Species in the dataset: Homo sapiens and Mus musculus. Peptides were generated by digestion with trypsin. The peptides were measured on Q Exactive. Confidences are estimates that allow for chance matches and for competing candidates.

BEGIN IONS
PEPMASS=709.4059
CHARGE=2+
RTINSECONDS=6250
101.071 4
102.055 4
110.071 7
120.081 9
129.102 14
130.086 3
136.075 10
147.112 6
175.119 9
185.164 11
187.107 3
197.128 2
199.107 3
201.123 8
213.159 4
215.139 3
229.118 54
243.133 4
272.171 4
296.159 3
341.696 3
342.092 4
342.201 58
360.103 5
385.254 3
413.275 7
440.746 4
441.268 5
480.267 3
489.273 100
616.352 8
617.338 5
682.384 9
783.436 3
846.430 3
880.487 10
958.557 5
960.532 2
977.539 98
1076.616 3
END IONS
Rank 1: VELVPPTPAEIPR (prob. 0.99)
Formula: C65H108N16O19
Calculated mass: 1416.7977 Da
Precursor mass error: -0.3 ppm
Matched intensity: 82%
Neutral mass: 1416.797 Da
Ions assigned:
102.06 imm E
175.12 y1
185.16 internal LV-CO
197.13 internal VP
199.11 internal PT
201.12 a2
213.16 internal LV
215.14 internal EL-CO
229.12 b2
243.13 internal EL
272.17 y2
296.16 internal PPT
341.70 y6++
342.20 b3
385.25 y3
413.28 a4
440.75 y8++
441.27 b4
480.27 y9-H2O++
489.27 y9++
682.38 y6
783.44 y7
880.49 y8
977.54 y9
1076.62 y10